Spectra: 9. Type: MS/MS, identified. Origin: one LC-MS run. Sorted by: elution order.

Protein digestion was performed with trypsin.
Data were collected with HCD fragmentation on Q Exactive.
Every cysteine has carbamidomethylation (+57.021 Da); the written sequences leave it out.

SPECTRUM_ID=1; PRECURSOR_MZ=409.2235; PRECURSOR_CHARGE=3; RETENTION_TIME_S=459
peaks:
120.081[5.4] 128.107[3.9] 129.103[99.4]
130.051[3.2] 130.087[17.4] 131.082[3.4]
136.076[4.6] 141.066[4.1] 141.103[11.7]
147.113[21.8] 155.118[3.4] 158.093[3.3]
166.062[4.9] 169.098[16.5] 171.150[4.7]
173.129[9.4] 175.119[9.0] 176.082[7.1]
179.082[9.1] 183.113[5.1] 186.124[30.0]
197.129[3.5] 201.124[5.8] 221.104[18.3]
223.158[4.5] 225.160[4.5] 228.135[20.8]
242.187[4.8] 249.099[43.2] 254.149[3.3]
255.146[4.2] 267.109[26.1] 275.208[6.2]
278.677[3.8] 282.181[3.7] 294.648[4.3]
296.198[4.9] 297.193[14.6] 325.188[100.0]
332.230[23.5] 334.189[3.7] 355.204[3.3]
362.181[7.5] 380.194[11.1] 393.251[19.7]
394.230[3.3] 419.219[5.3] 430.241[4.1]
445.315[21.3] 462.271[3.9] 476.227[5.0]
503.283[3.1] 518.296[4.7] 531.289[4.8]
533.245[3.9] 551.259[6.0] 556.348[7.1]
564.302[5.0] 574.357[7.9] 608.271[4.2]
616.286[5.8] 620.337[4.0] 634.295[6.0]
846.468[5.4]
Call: EHIGGGTELGKK
Estimated probability: 99%
Runners-up: none found
Mods: none | Explained intensity: 47% | Measured neutral mass: 1224.649 Da
What each peak is: 129.10 y1-H2O | 130.09 y1-NH3 | 147.11 y1 | 223.16 y4++ | 228.14 internal-IGG | 249.10 b2-H2O | 267.11 b2 | 275.21 y2 | 278.68 y5-H2O++ | 332.23 y3 | 362.18 b3-H2O | 380.19 b3 | 445.32 y4 | 476.23 b10++ | 533.25 b6-H2O | 551.26 b6 | 556.35 y5-H2O | 574.36 y5 | 634.30 b7-H2O | 846.47 y9

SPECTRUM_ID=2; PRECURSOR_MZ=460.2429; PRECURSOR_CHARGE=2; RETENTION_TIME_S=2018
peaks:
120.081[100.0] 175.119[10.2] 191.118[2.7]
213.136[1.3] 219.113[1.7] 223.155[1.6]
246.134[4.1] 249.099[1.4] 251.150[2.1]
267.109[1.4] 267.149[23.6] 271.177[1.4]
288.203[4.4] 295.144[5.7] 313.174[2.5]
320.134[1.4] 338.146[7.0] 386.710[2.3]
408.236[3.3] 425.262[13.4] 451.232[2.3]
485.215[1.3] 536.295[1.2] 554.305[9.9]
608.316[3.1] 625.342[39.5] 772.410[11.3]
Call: FFAEHIR
Estimated probability: 99%
Runners-up: none found
Mods: none | Explained intensity: 98% | Measured neutral mass: 918.471 Da
What each peak is: 120.08 imm. F | 175.12 y1 | 191.12 internal-FA-CO | 219.11 internal-FA | 223.16 internal-HI-CO | 249.10 internal-EH-H2O | 251.15 internal-HI | 267.11 internal-EH | 267.15 a2 | 271.18 y2-NH3 | 288.20 y2 | 295.14 b2 | 313.17 y5++ | 320.13 internal-AEH-H2O | 338.15 internal-AEH | 386.71 y6++ | 408.24 y3-NH3 | 425.26 y3 | 451.23 internal-AEHI | 485.22 internal-FAEH | 536.30 y4-H2O | 554.31 y4 | 608.32 y5-NH3 | 625.34 y5 | 772.41 y6

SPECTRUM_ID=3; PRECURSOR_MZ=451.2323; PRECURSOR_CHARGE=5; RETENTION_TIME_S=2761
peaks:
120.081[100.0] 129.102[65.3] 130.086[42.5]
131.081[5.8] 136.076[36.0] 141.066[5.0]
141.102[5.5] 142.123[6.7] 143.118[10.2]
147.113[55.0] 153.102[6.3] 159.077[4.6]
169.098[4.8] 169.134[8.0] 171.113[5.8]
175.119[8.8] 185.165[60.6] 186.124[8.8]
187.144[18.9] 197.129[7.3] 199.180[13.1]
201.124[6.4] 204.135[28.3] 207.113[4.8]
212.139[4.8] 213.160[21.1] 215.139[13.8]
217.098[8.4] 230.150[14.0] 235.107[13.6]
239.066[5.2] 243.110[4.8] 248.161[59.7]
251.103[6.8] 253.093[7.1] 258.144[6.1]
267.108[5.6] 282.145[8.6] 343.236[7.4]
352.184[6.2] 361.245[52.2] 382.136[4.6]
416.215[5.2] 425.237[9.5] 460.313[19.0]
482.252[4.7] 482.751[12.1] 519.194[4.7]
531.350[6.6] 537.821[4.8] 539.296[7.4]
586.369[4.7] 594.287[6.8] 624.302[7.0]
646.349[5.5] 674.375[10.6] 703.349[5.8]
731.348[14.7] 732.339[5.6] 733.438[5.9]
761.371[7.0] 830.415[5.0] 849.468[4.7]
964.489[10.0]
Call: VIEHDHVNQGDKDFSAVLTK
Estimated probability: 90%
Runners-up: none found
Mods: none | Explained intensity: 71% | Measured neutral mass: 2251.125 Da
What each peak is: 120.08 imm. F | 129.10 y1-H2O | 130.09 y1-NH3 | 131.08 internal-SA-CO | 141.07 internal-SA-H2O | 143.12 internal-AV-CO | 147.11 y1 | 159.08 internal-SA | 171.11 internal-AV | 185.17 a2 | 187.14 internal-LT-CO | 197.13 internal-LT-H2O | 207.11 internal-FS-CO | 213.16 b2 | 215.14 internal-LT | 217.10 internal-FS-H2O | 230.15 y2-H2O | 235.11 internal-FS | 243.11 internal-NQ | 248.16 y2 | 253.09 internal-HD | 258.14 internal-SAV | 267.11 internal-EH | 343.24 y3-H2O | 361.25 y3 | 382.14 internal-EHD | 460.31 y4 | 519.19 internal-EHDH | 531.35 y5 | 594.29 b5 | 703.35 y13-NH3++ | 731.35 b6 | 830.42 b7

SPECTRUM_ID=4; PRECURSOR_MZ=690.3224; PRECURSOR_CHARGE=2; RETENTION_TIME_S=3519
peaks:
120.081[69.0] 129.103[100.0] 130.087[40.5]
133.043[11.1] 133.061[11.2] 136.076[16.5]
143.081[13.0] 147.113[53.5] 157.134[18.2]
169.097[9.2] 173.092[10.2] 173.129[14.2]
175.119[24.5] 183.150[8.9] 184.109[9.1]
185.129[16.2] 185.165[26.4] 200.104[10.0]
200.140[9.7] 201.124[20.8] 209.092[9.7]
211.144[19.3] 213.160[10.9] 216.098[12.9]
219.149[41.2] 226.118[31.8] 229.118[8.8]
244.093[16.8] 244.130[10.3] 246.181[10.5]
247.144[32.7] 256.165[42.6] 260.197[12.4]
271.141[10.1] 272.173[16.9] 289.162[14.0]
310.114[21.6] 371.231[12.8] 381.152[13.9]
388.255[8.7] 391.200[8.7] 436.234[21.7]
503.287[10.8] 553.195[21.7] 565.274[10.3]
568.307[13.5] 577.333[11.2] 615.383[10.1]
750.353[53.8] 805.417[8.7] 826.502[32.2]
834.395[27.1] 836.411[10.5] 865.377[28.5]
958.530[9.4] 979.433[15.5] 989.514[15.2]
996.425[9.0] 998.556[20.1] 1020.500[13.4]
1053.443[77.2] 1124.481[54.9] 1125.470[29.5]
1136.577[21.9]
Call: AAIAGMDGQEFGGR
Estimated probability: 99%
Runners-up: none found
Mods: none | Explained intensity: 30% | Measured neutral mass: 1378.630 Da
What each peak is: 120.08 imm. F | 143.08 b2 | 175.12 y1 | 256.17 b3 | 289.16 y3 | 436.23 y4 | 565.27 y5 | 750.35 y7 | 865.38 y8 | 996.43 y9 | 1053.44 y10 | 1124.48 y11

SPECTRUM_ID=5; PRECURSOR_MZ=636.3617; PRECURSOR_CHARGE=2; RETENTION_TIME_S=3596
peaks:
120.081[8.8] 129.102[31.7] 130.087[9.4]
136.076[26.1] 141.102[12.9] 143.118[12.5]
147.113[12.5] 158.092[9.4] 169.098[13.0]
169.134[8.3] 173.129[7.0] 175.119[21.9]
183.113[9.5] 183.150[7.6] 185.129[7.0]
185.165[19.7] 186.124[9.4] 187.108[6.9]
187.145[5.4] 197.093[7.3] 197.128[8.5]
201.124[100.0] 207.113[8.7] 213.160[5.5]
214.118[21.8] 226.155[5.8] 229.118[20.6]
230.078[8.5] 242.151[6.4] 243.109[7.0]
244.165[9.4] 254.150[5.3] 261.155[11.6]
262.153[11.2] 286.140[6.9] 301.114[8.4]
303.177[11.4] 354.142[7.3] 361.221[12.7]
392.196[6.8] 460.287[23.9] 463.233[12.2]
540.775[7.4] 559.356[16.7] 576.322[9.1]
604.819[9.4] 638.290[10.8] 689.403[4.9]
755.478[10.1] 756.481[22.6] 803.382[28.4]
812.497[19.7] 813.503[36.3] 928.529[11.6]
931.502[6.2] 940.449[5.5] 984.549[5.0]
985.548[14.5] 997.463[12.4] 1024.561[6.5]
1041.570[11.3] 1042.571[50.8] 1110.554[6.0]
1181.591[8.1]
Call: VLQNQLIAMGGK
Estimated probability: 90%
Runners-up: none found
Mods: none | Explained intensity: 17% | Measured neutral mass: 1270.709 Da
What each peak is: 129.10 y1-H2O | 130.09 y1-NH3 | 147.11 y1 | 185.17 a2 | 186.12 y2-H2O | 187.11 y2-NH3 | 213.16 b2 | 261.16 y3 | 392.20 y4 | 463.23 y5 | 576.32 y6 | 689.40 y7 | 931.50 y9

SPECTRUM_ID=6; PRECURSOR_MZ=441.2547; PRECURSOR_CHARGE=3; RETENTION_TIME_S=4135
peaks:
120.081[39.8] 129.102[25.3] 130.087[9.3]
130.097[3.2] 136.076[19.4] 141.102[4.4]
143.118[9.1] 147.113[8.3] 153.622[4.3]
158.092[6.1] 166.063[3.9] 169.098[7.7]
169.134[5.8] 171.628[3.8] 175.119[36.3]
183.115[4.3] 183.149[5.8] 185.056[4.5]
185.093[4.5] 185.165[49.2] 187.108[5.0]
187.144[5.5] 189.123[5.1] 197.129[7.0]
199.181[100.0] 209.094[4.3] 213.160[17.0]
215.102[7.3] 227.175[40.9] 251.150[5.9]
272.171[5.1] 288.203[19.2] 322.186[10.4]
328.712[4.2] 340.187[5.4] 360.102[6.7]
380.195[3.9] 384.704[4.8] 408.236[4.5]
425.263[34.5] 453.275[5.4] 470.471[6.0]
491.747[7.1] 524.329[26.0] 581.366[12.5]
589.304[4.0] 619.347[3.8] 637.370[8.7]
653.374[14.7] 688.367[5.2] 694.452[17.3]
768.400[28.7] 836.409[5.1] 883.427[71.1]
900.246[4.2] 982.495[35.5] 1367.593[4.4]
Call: ILIVDDEVHIR
Estimated probability: 99%
Runners-up: none found
Mods: none | Explained intensity: 64% | Measured neutral mass: 1320.742 Da
What each peak is: 158.09 y1-NH3 | 175.12 y1 | 185.17 internal-IV-CO | 187.11 internal-VD-CO | 199.18 a2 | 213.16 internal-IV | 215.10 internal-VD | 227.18 b2 | 251.15 internal-HI | 288.20 y2 | 360.10 internal-DDE | 384.70 y6++ | 408.24 y3-NH3 | 425.26 y3 | 491.75 y8++ | 524.33 y4 | 653.37 y5 | 768.40 y6 | 883.43 y7 | 982.50 y8

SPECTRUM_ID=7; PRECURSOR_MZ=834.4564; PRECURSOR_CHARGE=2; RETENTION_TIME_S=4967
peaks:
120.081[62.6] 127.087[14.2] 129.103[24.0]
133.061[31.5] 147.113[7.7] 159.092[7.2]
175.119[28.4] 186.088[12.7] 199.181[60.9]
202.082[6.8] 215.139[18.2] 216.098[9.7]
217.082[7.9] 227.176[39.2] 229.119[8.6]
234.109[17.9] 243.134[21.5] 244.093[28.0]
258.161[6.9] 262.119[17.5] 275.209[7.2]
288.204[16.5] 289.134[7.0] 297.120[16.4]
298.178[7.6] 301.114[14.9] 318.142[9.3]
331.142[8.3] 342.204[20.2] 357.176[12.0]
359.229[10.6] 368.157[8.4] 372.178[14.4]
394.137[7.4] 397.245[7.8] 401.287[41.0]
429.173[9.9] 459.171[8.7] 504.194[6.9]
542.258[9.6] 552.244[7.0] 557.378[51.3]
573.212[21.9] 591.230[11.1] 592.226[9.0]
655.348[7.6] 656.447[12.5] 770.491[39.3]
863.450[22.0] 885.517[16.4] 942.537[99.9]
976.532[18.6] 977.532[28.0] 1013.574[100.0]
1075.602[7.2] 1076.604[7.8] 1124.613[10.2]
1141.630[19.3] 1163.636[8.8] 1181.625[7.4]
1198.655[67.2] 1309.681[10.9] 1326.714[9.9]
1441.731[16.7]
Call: ILDQGQAGDNVGVLLR
Estimated probability: 99%
Runners-up: none found
Mods: none | Explained intensity: 60% | Measured neutral mass: 1666.898 Da
What each peak is: 175.12 y1 | 186.09 internal-QG | 199.18 a2 | 216.10 internal-DQ-CO | 227.18 b2 | 229.12 internal-LD | 244.09 internal-DQ | 288.20 y2 | 301.11 internal-DQG | 342.20 b3 | 357.18 internal-LDQ | 401.29 y3 | 429.17 internal-DQGQ | 557.38 y5 | 655.35 b6 | 656.45 y6 | 770.49 y7 | 885.52 y8 | 942.54 y9 | 1013.57 y10 | 1124.61 y11-NH3 | 1141.63 y11 | 1181.63 y12-NH3 | 1198.66 y12 | 1309.68 y13-NH3 | 1326.71 y13 | 1441.73 y14

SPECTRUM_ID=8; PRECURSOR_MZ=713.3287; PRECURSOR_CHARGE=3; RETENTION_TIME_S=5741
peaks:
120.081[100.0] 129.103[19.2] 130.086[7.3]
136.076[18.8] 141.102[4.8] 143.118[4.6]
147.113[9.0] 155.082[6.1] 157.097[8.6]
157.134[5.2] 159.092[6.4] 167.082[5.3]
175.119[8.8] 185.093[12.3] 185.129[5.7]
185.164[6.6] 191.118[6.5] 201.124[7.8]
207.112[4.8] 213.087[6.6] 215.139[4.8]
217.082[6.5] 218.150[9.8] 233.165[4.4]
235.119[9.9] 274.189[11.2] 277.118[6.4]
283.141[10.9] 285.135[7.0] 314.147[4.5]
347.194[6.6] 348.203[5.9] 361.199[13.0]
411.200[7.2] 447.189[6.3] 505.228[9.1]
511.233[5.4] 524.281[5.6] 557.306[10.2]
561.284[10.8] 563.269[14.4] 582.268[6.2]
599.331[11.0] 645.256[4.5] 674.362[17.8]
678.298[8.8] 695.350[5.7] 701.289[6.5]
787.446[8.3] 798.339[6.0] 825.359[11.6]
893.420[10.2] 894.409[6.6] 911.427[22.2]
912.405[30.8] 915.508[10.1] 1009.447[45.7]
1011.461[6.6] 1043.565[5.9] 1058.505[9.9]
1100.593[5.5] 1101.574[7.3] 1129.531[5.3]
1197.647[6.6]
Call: LPHFEASEFAPSFDSEEAK
Estimated probability: 99%
Runners-up: none found
Mods: none | Explained intensity: 60% | Measured neutral mass: 2136.964 Da
What each peak is: 120.08 imm. F | 129.10 y1-H2O | 130.09 y1-NH3 | 147.11 y1 | 157.10 internal-PS-CO | 167.08 internal-PS-H2O | 185.09 internal-PS | 201.12 y2-NH3 | 217.08 internal-SE | 218.15 y2 | 235.12 internal-PH | 277.12 internal-FE | 285.14 internal-HF | 347.19 y3 | 348.20 b3 | 447.19 internal-PSFD | 505.23 y9++ | 511.23 internal-PHFE | 563.27 y5 | 582.27 internal-PHFEA | 678.30 y6 | 695.35 b6 | 825.36 y7 | 893.42 b8-H2O | 911.43 b8 | 912.41 y8 | 1009.45 y9 | 1058.51 b9 | 1129.53 b10

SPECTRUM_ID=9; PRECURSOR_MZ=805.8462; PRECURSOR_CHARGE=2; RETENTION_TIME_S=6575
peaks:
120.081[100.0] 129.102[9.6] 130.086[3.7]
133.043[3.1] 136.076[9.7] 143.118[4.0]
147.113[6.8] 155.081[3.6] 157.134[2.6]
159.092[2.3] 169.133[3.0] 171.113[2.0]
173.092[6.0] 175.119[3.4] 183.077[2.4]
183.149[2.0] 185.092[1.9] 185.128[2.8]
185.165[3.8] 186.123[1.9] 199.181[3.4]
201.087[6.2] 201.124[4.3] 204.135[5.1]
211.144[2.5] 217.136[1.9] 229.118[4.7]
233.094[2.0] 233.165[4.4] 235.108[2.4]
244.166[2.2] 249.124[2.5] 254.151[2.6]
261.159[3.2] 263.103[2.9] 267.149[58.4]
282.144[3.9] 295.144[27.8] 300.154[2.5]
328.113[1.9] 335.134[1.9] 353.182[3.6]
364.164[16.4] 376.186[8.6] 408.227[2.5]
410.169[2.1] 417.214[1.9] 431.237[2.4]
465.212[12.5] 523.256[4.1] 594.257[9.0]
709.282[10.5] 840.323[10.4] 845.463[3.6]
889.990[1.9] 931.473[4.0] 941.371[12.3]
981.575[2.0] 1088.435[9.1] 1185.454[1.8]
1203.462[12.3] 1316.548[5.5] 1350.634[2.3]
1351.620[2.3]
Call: FFLDFTMDETCGK
Estimated probability: 99%
Runners-up: none found
Mods: only the fixed ones | Explained intensity: 77% | Measured neutral mass: 1609.678 Da
What each peak is: 120.08 imm. F | 129.10 y1-H2O | 130.09 y1-NH3 | 133.04 imm. C(cam) | 147.11 y1 | 186.12 y2-H2O | 201.12 internal-LD-CO | 204.14 y2 | 229.12 internal-LD | 233.09 internal-TM | 233.17 internal-FL-CO | 235.11 internal-DF-CO | 249.12 internal-FT | 261.16 internal-FL | 263.10 internal-DF | 267.15 a2 | 295.14 b2 | 364.16 y3 | 376.19 internal-FLD | 408.23 b3 | 465.21 y4 | 523.26 b4 | 594.26 y5 | 709.28 y6 | 840.32 y7 | 941.37 y8 | 1088.44 y9 | 1185.45 y10-H2O | 1203.46 y10 | 1316.55 y11